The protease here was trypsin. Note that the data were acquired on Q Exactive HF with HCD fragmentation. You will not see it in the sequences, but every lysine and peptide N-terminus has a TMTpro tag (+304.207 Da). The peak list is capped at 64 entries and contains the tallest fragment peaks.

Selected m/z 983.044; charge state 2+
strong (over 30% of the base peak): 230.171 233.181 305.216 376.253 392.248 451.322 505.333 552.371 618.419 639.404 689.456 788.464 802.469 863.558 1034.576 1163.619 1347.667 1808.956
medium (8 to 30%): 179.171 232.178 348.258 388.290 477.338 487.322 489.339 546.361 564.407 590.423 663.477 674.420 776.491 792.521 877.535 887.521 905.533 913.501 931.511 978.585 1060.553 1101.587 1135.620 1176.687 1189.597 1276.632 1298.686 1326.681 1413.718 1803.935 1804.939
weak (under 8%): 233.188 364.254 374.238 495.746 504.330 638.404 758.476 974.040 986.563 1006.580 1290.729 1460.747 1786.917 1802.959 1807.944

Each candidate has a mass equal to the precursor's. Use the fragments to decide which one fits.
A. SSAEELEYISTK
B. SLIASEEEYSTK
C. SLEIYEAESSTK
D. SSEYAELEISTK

B fits best. Totals of matched b and y ions: 6 for A, 20 for B, 8 for C and 6 for D.

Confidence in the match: 99%
Assignments:
  305.216 tag ion
  364.254 a1
  392.248 b1
  451.322 y1
  477.338 a2
  487.322 b2-H2O
  505.333 b2
  552.371 y2
  590.423 a3
  618.419 b3
  639.404 y3
  689.456 b4
  758.476 b5-H2O
  776.491 b5
  802.469 y4
  877.535 a6
  887.521 b6-H2O
  905.533 b6
  913.501 y5-H2O
  931.511 y5
  974.040 parent-H2O^2+
  1006.580 a7
  1034.576 b7
  1060.553 y6
  1135.620 a8
  1163.619 b8
  1189.597 y7
  1276.632 y8
  1298.686 a9
  1326.681 b9
  1347.667 y9
  1413.718 b10
  1460.747 y10